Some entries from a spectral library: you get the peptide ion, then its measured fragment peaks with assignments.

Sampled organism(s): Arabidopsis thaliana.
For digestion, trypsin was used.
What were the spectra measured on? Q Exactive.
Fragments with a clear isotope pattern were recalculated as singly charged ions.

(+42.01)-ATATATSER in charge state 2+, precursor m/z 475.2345
(123.09, 13)
(129.10, 14)
(130.05, 14)
(136.07, 30)
(136.63, 15)
(147.11, 15)
(163.50, 12)
(164.88, 14)
(173.13, 17)
(175.12, 18) (y1)
(185.16, 27)
(197.09, 38) (b2-H2O)
(215.10, 25) (b2)
(229.34, 16)
(235.14, 20)
(240.13, 48)
(241.00, 16)
(255.99, 19)
(265.00, 16)
(269.11, 19)
(286.14, 17) (b3)
(335.11, 35)
(353.13, 42)
(428.99, 19)
(440.91, 22)
(460.57, 20)
(472.50, 98)
(492.24, 82) (y4)
(503.69, 33)
(563.28, 51) (y5)
(608.28, 51)
(647.33, 25)
(664.32, 100) (y6)
(707.35, 22)
(735.36, 24) (y7)
(921.54, 25)
(964.34, 24)
Confidence: confident

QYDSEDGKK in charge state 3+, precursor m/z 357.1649
(120.08, 6)
(123.08, 4)
(129.10, 41) (y1-H2O)
(130.05, 4)
(130.09, 12) (y1-NH3)
(136.07, 53) (Y immonium)
(147.11, 16) (y1)
(153.06, 4)
(157.06, 3)
(161.09, 3)
(166.62, 18) (y3^2)
(170.06, 2)
(171.08, 2)
(175.07, 18) (internal-DS-CO)
(175.12, 3)
(177.09, 3)
(186.12, 16) (internal-GK)
(189.09, 10) (internal-SE-CO)
(199.07, 5) (internal-SE-H2O)
(199.18, 2)
(202.08, 12)
(203.06, 9) (internal-DS)
(204.13, 3)
(217.08, 7) (internal-SE)
(224.13, 6) (y4^2)
(233.09, 4)
(246.12, 20)
(247.11, 100)
(249.18, 6)
(250.19, 28)
(272.17, 11)
(274.12, 13) (b2-H2O)
(275.10, 17) (b2-NH3)
(279.65, 10) (y5-H2O^2)
(283.14, 9)
(301.15, 6) (internal-DGK)
(305.15, 7)
(332.23, 37) (y3)
(343.16, 43)
(345.16, 6)
(348.17, 5)
(371.67, 5)
(389.14, 30) (b3-H2O)
(390.13, 6) (b3-NH3)
(429.24, 7) (y4-H2O)
(430.19, 4) (internal-EDGK)
(447.25, 68) (y4)
(448.18, 4)
(458.16, 23)
(461.27, 3)
(471.21, 3) (y8^2)
(476.17, 30) (b4-H2O)
(493.20, 3)
(540.27, 3)
(558.28, 18) (y5-H2O)
(576.29, 40) (y5)
(605.21, 7) (b5-H2O)
(650.26, 4)
(663.32, 56) (y6)
(702.23, 2)
(720.24, 7) (b6-H2O)
(760.34, 17) (y7-H2O)
(778.35, 48) (y7)
(1051.46, 14)
Confidence: confident

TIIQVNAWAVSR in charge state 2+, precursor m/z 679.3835
(120.08, 5)
(129.10, 12)
(131.12, 3)
(136.08, 4)
(143.12, 3)
(147.11, 5)
(157.13, 13)
(175.12, 8) (y1)
(183.15, 3)
(185.13, 12)
(187.07, 2)
(187.14, 95) (a2)
(197.13, 3) (b2-H2O)
(199.18, 3)
(213.16, 2)
(214.15, 2) (internal-IQ-CO)
(215.14, 67) (b2)
(217.13, 7)
(225.12, 5)
(228.13, 6) (internal-QV)
(233.16, 8)
(242.15, 34) (internal-IQ)
(245.13, 6)
(262.15, 8) (y2)
(328.22, 5) (b3)
(341.22, 3) (internal-IQV)
(343.16, 3)
(357.25, 12)
(361.22, 4) (y3)
(432.25, 13) (y4)
(433.20, 3)
(456.28, 5) (b4)
(461.43, 3)
(461.46, 2)
(484.27, 2)
(506.77, 12) (y9-H2O^2)
(554.80, 2)
(594.32, 2)
(609.34, 2)
(618.33, 18) (y5)
(633.32, 2)
(634.36, 13)
(660.34, 4)
(689.37, 17) (y6)
(756.42, 2)
(759.41, 10)
(772.37, 2)
(803.41, 70) (y7)
(824.36, 3)
(853.47, 3)
(854.48, 4)
(859.41, 3)
(879.41, 2)
(894.52, 8)
(902.48, 100) (y8)
(913.48, 2)
(985.23, 2)
(1000.52, 2)
(1013.51, 13) (y9-NH3)
(1030.54, 74) (y9)
(1143.62, 64) (y10)
(1307.06, 2)
(1347.01, 2)
(1733.94, 4)
Confidence: confident